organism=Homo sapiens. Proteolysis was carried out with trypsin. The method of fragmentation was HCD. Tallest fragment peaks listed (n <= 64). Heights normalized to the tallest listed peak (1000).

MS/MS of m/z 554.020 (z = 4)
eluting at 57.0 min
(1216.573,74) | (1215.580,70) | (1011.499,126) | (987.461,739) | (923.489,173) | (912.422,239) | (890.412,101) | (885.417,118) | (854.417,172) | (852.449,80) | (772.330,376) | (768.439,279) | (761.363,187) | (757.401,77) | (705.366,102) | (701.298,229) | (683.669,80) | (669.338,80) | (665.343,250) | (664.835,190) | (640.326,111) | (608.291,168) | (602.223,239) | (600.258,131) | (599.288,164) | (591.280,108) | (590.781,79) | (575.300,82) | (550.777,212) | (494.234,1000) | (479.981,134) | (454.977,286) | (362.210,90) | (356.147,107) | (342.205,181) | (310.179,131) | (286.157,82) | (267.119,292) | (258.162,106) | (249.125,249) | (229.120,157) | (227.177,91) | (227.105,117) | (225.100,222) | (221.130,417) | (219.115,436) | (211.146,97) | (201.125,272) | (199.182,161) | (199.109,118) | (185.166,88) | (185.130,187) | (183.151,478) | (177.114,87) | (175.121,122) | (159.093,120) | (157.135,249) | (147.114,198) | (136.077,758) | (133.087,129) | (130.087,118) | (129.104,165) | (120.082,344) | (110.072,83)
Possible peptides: {"SHN[Deamidated]DFVAILDLPEGEHQYK": "90%"}
Elemental formula: C99H145N25O33 | Monoisotopic mass: 2212.0437 Da | Protein: 5'-AMP-activated protein kinase subunit beta-2 (PRKAB2, O43741) | Protein positions: 108-126 | Species: Homo sapiens | Observed mass: 2212.051 Da
Annotation: 110.072: immonium H, 120.082: immonium F, 129.104: y1-H2O, 130.087: y1-NH3, 136.077: immonium Y, 147.114: y1, 157.135: int AI-CO, 183.151: int LP-CO, 185.130: int AI, 199.109: int PE-CO, 199.182: int IL-CO, 201.125: int LD-CO, 211.146: int LP, 225.100: b2, 227.105: int PE, 227.177: int IL, 229.120: int LD, 310.179: y2, 342.205: int ILD, 494.234: y8++, 550.777: y9++, 575.300: y4, 599.288: y10-H2O++, 602.223: b5, 608.291: y10++, 664.835: y11++, 701.298: b6, 761.363: y6, 772.330: b7, 885.417: b8, 890.412: y7, 987.461: y8, 1215.580: y10, 1216.573: y10 M+1